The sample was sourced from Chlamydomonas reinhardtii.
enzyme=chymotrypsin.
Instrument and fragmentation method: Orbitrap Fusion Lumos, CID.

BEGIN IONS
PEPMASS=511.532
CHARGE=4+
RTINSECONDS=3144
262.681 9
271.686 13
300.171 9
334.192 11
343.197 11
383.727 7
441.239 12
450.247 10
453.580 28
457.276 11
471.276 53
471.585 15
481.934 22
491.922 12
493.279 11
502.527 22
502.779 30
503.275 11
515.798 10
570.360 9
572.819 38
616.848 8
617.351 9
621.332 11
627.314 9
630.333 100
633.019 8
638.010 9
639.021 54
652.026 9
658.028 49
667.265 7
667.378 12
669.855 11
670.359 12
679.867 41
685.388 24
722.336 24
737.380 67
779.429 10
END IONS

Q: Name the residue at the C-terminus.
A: Leucine or isoleucine, written L/I.

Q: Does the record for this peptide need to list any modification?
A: None to report.

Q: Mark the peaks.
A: {"y9++": 515.798, "y10++ +N": 572.819, "y11++ +D": 630.333, "y12++ +V": 679.867, "y12+++": 453.580, "y13++ +D": 737.380, "y13+++": 491.922, "y17+++": 639.021, "y18+++ +G": 658.028, "b5+": 457.276, "b6+ +I": 570.360, "b7+ +D": 685.388, "b7++": 343.197, "b9++ +VD": 450.247, "b18+++": 638.010, "y11-H2O++": 621.332, "b7-H2O+": 667.378, "b7-H2O++": 334.192, "b8-H2O++": 383.727, "b9-H2O++": 441.239}

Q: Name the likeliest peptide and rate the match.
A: AGSKIIDVDNSVKADRELL (prob. 0.99)

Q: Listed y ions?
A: y9, y10, y11, y12, y13, y17 and y18.

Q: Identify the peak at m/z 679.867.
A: What appears at m/z 679.867 is y12++, namely the last 12 residues (VDNSVKADRELL), charge 2+.

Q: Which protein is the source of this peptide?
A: Translocon Sec61/SecY plug domain-containing protein (CHLRE_03g171350v5, A8IEL6), residues 96 to 114.